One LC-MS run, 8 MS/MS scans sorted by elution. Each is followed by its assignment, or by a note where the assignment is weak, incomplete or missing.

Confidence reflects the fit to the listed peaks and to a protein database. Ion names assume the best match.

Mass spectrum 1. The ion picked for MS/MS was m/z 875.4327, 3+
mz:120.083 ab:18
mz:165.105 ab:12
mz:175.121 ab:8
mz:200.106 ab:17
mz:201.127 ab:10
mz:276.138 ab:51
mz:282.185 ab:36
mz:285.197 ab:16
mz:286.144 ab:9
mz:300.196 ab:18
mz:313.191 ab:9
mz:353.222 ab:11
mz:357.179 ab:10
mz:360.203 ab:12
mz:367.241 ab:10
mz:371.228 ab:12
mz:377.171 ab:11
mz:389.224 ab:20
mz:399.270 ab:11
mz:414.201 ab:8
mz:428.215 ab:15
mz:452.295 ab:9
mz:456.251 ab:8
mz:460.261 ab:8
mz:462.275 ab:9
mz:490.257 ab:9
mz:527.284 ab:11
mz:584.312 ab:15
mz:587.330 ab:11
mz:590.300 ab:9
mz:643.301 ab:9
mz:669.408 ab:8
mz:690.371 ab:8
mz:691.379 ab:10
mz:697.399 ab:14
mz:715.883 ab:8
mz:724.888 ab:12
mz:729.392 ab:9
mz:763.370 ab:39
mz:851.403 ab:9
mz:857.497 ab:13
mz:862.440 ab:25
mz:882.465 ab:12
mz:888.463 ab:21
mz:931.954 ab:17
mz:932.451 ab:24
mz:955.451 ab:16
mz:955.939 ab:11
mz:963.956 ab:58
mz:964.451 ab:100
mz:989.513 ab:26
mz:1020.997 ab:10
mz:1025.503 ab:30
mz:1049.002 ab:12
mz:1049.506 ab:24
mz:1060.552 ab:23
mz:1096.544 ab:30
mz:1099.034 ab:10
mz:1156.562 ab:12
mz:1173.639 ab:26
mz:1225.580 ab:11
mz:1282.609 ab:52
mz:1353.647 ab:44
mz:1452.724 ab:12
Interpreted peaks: 175.121 [y1 +R], 360.203 [y4 +GAG], 587.330 [y6 +NI], 882.465 [y9 +GHT], 851.403 [y17(2+)], 964.451 [y19(2+) +PE], 1020.997 [y20(2+) +L], 1049.506 [y21(2+) +G], 1099.034 [y22(2+) +V], 1156.562 [y23(2+) +D], 200.106 [b3 +AAG], 313.191 [b4 +L], 428.215 [b5 +D], 527.284 [b6 +V], 584.312 [b7 +G], 697.399 [b8 +L], 1225.580 [b26(2+)], 590.300 [y12-H2O(2+)], 932.451 [y19-CH4SO(2+)], 955.451 [y19-H2O(2+)], 955.939 [y19-NH3(2+)], 285.197 [a4], 286.144 [int(GLD)], 357.179 [int(AGLD)], 367.241 [int(VGLP)]
Putative IDs: {"AAGLDVGLPEGQM[+15.9949]GN[+0.9840]SEVGHTNIGAGR": "65%", "AAGLDVGLPEGQ[+0.9840]M[+15.9949]GNSEVGHTNIGAGR": "15%"}

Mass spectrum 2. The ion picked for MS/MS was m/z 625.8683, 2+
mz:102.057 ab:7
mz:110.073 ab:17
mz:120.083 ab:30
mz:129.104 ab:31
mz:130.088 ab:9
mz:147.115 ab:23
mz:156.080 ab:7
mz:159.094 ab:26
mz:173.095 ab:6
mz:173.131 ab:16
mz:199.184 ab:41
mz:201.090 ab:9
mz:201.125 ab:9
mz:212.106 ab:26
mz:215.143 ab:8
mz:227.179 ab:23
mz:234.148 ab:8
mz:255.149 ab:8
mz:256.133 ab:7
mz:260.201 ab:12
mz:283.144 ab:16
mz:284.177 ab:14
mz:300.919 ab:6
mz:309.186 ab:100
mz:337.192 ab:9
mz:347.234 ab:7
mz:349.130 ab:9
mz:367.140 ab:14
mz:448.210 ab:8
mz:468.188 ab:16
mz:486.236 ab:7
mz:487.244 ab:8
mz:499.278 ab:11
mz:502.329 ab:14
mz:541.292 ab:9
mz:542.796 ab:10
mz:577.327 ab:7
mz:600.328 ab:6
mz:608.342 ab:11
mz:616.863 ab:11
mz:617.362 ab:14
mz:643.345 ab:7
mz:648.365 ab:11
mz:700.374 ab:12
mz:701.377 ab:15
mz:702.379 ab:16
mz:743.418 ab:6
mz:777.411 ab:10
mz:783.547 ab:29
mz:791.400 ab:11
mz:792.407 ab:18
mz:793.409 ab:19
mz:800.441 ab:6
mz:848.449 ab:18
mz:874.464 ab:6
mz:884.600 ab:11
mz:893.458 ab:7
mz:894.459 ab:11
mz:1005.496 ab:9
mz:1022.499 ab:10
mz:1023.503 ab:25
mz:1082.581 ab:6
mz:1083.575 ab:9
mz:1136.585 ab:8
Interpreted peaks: 147.115 [y1 +K], 260.201 [y2 +L], 783.547 [y7], 884.600 [y8 +T], 367.140 [b3 +N[+0.9840]NH], 468.188 [b4 +T], 791.400 [b7 +PLI], 129.104 [y1-H2O], 130.088 [y1-NH3], 502.329 [y9-H2O(2+)], 349.130 [b3-H2O], 874.464 [b8-H2O], 616.863 [prec-H2O(2+)], 617.362 [prec-NH3(2+)], 110.073 [immonium H]
Putative IDs: {"N[+0.9840]NHTPLITVLK": "55%", "NN[+0.9840]HTPLITVLK": "45%"}
Source protein: Bacteriocin immunity protein (BTBSAS_260014, A0A2X0S7H9)

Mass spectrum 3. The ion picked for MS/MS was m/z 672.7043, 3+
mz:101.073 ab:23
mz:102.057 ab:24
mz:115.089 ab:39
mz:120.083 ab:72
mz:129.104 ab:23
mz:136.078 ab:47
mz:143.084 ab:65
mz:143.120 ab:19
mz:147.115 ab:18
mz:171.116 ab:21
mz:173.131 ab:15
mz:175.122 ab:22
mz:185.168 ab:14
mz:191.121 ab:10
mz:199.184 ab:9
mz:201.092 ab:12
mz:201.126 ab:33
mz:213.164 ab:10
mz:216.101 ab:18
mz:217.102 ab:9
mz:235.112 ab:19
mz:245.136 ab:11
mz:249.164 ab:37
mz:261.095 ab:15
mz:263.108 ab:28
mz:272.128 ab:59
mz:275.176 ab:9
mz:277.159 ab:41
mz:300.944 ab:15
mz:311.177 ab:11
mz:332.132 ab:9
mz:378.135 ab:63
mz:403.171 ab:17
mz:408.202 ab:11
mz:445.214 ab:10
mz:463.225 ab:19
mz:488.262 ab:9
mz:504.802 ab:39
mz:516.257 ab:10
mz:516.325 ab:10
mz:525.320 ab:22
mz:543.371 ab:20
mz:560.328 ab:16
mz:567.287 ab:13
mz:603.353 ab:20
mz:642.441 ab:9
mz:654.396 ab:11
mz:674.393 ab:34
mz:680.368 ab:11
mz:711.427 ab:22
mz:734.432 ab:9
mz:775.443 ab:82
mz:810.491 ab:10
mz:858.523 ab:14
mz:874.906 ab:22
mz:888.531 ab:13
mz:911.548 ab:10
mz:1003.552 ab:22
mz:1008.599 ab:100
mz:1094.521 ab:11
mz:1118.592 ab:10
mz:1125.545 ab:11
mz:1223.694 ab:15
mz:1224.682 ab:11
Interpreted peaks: 147.115 [y1 +K], 275.176 [y2 +Q], 525.320 [y4 +HI], 711.427 [y6 +SV], 810.491 [y7 +V], 911.548 [y8 +T], 1008.599 [y9 +P], 504.802 [y9(2+)], 1223.694 [y11 +SQ], 143.084 [b2 +AA], 272.128 [b3 +E], 403.171 [b4 +M], 516.257 [b5 +L], 129.104 [y1-H2O], 115.089 [a2], 488.262 [a5], 332.132 [int(AEM)], 408.202 [int(MLY)], 101.073 [immonium Q], 102.057 [immonium E], 136.078 [immonium Y]
Putative IDs: {"AAEMLYLSQPTVSVHIQK at M+1": "99%"}
Bond coverage: 12 of 17; Source protein: LysR family transcriptional regulator (CNY62_05625, A0A1D2KJQ2)

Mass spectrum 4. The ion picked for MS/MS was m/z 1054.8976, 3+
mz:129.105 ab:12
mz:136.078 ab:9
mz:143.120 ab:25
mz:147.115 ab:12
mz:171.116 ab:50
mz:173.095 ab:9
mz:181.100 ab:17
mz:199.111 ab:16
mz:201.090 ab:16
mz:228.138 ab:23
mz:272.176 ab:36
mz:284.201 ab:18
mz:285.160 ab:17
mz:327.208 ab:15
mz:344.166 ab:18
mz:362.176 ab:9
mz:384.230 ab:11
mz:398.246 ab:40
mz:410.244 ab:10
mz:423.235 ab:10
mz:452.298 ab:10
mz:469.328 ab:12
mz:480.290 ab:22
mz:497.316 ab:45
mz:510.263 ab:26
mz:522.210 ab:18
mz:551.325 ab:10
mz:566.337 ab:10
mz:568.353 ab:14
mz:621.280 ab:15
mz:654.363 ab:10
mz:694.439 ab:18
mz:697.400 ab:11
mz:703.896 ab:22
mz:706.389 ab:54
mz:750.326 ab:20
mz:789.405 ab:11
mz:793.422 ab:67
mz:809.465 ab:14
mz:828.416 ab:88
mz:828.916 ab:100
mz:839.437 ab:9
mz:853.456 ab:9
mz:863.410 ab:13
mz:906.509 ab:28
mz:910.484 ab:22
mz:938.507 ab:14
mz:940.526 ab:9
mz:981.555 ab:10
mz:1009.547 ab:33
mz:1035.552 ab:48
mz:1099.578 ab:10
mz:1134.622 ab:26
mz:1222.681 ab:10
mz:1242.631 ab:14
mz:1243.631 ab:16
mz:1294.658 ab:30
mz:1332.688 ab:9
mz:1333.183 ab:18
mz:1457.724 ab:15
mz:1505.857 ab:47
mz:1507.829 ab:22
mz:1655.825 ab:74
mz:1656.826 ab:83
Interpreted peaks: 147.115 [y1 +K], 423.235 [y3 +FE], 510.263 [y4 +S], 706.389 [y6 +PV], 793.422 [y7 +S], 906.509 [y8 +I], 1035.552 [y9 +E], 1134.622 [y10 +V], 1294.658 [y11 +C[+57.0215]], 1457.724 [y12 +Y], 1655.825 [y14 +PT], 828.416 [y14(2+)], 1332.688 [y24(2+)], 171.116 [b2 +AV], 284.201 [b3 +L], 398.246 [b4 +N], 497.316 [b5 +V], 568.353 [b6 +A], 697.400 [b7 +E], 940.526 [b9 +DK], 703.896 [b14(2+)], 1505.857 [b15 +V], 129.105 [y1-H2O], 480.290 [b5-NH3], 551.325 [b6-NH3], 143.120 [a2], 173.095 [int(AE-CO)], 181.100 [int(PT-H2O)], 199.111 [int(PT)], 201.090 [int(AE)], 228.138 [int(LN)], 285.160 [int(NVA)], 327.208 [int(VLN)], 344.166 [int(PTY-H2O)], 362.176 [int(PTY)], 410.244 [int(PLAQ)], 522.210 [int(PTYC[+57.0215])], 566.337 [int(PLAQGV)], 621.280 [int(PTYC[+57.0215]V)], 750.326 [int(PTYC[+57.0215]VE)], 136.078 [immonium Y], 828.916 [y14(2+) 13C], 1333.183 [y24(2+) 13C], 1656.826 [y14 13C]
Putative IDs: {"AVLNVAEDKPLAQGVPTYC[+57.0215]VEISPVSFEK at M+2": "99%"}
Bond coverage: 19 of 28; Source protein: Diaminopimelate epimerase (dapF, A0A1D2LWM3)

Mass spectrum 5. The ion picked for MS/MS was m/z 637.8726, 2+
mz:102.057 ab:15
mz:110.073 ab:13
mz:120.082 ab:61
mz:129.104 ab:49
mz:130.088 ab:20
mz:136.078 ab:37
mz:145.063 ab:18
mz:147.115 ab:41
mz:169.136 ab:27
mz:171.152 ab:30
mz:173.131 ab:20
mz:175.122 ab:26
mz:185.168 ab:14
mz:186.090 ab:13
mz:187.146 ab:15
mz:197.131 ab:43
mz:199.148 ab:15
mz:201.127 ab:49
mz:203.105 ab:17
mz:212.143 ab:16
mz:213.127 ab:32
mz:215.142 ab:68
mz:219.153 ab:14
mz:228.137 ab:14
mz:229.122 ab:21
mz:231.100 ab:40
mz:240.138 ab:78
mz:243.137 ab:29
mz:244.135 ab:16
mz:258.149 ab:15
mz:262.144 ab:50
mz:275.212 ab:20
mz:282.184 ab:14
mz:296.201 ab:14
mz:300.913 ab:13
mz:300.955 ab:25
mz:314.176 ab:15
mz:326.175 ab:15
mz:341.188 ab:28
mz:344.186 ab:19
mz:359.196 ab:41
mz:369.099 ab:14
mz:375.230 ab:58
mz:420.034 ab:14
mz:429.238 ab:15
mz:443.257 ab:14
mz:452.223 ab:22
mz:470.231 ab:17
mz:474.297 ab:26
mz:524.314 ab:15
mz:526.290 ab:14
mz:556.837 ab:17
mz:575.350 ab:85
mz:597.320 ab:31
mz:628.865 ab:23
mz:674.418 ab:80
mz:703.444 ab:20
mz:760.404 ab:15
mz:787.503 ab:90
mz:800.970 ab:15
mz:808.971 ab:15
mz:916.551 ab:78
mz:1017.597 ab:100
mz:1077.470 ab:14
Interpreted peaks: 147.115 [y1 +K], 262.144 [y2 +D], 375.230 [y3 +L], 474.297 [y4 +V], 575.350 [y5 +T], 674.418 [y6 +V], 787.503 [y7 +L], 916.551 [y8 +E], 1017.597 [y9 +T], 145.063 [b2 +GS], 258.149 [b3 +L], 359.196 [b4 +T], 129.104 [y1-H2O], 130.088 [y1-NH3], 244.135 [y2-H2O], 556.837 [y10-H2O(2+)], 240.138 [b3-H2O], 341.188 [b4-H2O], 470.231 [b5-H2O], 628.865 [prec-H2O(2+)], 173.131 [int(SL-CO)], 187.146 [int(LT-CO)], 197.131 [int(LT-H2O)], 201.127 [int(SL)], 203.105 [int(TE-CO)], 215.142 [int(LT)], 229.122 [int(LD)], 231.100 [int(TE)], 243.137 [int(EL)], 326.175 [int(LTE-H2O)], 344.186 [int(LTE)], 429.238 [int(TVLD)], 443.257 [int(TELV)], 102.057 [immonium E]
Putative IDs: {"GSLTELVTVLDK": "99%"}
Bond coverage: 10 of 11; Peptide ends: one end was not made by the enzyme

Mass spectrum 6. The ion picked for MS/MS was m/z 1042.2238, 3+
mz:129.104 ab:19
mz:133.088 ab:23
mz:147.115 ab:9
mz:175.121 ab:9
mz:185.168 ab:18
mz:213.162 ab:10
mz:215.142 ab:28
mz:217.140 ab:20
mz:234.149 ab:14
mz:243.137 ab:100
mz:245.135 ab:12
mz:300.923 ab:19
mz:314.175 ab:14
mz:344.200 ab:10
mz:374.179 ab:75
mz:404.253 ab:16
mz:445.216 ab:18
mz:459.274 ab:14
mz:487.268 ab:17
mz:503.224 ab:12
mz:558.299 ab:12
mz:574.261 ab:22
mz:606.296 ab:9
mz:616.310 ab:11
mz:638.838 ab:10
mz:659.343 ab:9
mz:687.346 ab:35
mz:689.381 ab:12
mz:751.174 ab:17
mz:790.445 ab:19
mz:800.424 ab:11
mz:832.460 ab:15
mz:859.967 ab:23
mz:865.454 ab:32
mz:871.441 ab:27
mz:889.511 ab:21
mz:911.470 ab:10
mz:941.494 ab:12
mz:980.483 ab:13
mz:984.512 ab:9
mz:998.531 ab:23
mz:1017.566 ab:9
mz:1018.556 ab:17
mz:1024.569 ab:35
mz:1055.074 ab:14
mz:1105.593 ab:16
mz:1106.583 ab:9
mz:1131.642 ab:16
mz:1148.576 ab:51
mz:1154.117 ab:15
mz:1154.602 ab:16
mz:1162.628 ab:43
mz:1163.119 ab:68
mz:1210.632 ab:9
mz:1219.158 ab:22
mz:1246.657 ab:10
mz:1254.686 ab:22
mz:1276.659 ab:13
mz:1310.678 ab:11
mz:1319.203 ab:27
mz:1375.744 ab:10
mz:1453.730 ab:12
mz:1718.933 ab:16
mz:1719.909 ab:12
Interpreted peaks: 147.115 [y1 +K], 790.445 [y8], 889.511 [y9 +V], 1018.556 [y10 +E], 1131.642 [y11 +I], 129.104 [y1-H2O]
Putative IDs: {"DGDFGEVPGRVLGHEGIGTVIEVADGVTSLK at M+1": "60%"}

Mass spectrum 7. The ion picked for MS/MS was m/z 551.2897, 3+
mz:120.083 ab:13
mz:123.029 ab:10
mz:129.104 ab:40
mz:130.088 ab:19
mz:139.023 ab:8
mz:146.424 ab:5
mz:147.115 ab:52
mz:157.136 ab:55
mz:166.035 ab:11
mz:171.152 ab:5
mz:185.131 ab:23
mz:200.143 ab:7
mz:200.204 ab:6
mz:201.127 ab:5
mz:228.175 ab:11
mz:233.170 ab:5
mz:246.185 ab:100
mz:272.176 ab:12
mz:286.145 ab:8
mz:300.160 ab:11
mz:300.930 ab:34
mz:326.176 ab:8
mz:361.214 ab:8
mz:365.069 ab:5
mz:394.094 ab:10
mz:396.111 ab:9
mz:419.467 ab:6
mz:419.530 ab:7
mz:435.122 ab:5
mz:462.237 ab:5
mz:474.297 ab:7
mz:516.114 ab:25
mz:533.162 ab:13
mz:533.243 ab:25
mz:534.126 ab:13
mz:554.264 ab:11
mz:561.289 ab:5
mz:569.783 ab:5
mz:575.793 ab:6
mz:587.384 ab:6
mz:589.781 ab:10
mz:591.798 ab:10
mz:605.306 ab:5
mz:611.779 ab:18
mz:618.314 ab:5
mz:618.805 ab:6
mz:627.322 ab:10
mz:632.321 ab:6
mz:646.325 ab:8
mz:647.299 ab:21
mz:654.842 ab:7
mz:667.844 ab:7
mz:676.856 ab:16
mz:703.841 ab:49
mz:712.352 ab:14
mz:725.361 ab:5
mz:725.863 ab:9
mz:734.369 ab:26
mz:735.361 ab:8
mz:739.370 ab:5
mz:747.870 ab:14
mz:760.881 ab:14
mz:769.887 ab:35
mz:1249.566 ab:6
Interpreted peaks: 147.115 [y1 +K], 246.185 [y2 +V], 361.214 [y3 +D], 474.297 [y4 +L], 587.384 [y5 +L], 591.798 [y10(2+)], 627.322 [y11(2+) +A], 676.856 [y12(2+) +V], 734.369 [y13(2+) +D], 769.887 [y14(2+) +A], 185.131 [b2 +LA], 300.160 [b3 +D], 129.104 [y1-H2O], 130.088 [y1-NH3], 228.175 [y2-H2O], 618.314 [y11-H2O(2+)], 618.805 [y11-NH3(2+)], 667.844 [y12-H2O(2+)], 725.361 [y13-H2O(2+)], 725.863 [y13-NH3(2+)], 760.881 [y14-H2O(2+)], 157.136 [a2], 286.145 [int(ADV)]
Putative IDs: {"LADVAPTMLDLLDVK with a calcium ion in place of two protons (+37.947 Da); the site is not settled": "90%"}

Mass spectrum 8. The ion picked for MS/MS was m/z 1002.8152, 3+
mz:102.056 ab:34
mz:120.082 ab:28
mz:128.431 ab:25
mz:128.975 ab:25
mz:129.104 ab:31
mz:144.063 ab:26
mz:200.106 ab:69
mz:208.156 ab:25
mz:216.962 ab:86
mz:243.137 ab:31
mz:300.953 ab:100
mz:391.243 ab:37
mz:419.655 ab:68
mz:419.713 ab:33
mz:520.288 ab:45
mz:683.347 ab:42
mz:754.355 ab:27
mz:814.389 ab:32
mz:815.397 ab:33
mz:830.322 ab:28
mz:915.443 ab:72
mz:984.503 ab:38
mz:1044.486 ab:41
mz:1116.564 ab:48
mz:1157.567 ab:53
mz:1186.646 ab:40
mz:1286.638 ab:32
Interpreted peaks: 391.243 [y3 +MLK], 520.288 [y4 +E], 683.347 [y5 +Y], 814.389 [y6 +M], 915.443 [y7 +T], 1044.486 [y8 +E], 1157.567 [y9 +L], 1286.638 [y10 +E], 200.106 [b2 +AQ], 1116.564 [b9], 129.104 [y1-H2O], 243.137 [int(EL)], 102.056 [immonium E], 120.082 [immonium F], 815.397 [y6 13C]
Putative IDs: {"AQYEVFHQIDETQEELETMYEMLK at M+2": "90%"}
Bond coverage: 10 of 23; Source protein: Peptide chain release factor 2 (prfB, A0A291BYI4)

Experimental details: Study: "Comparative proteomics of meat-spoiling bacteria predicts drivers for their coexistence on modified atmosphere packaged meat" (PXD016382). The protease used was trypsin. MS2 spectra: HCD, acquired on Q Exactive HF-X.